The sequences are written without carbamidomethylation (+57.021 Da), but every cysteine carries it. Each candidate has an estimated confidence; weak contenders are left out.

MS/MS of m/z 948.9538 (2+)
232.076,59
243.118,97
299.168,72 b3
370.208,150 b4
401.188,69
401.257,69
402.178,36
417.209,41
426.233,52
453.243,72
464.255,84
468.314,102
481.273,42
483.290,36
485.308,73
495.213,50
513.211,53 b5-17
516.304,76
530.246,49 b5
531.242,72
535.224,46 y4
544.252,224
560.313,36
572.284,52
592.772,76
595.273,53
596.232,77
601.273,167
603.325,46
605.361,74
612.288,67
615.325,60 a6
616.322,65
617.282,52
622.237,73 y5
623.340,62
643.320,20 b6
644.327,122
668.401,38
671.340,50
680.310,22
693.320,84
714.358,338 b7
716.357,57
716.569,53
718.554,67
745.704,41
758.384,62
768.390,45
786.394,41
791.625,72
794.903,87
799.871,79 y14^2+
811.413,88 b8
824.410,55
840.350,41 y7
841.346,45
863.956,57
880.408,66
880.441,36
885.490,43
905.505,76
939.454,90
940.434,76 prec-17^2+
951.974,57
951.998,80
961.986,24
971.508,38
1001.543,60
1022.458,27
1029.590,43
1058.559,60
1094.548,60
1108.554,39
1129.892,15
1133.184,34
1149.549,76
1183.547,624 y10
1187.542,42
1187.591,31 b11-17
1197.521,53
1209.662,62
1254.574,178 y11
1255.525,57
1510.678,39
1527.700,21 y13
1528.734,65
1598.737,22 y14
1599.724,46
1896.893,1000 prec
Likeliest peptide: VAQACLAPFVFASHSYE
Certainty: very strong
Formula: C87H125N21O25S
Theoretical neutral mass: 1895.8876 Da
Backbone bonds with an ion: 9 of 16
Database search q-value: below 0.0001
Source protein: 8-oxo-dGTP diphosphatase (CCNA_00876, A0A0H3C810)
Taxon: Caulobacter vibrioides
Neutral mass: 1895.893 Da
Termini: one end was not made by the enzyme

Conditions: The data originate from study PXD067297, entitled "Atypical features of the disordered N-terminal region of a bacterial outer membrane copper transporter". Taxon: Caulobacter vibrioides NA1000. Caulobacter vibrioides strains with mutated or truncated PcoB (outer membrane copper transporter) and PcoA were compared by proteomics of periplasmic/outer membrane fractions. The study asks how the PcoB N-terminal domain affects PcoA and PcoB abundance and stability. Conditions of this sample: strain: NA1000; medium: PYE. Proteolysis: trypsin. The instrument used was timsTOF Pro.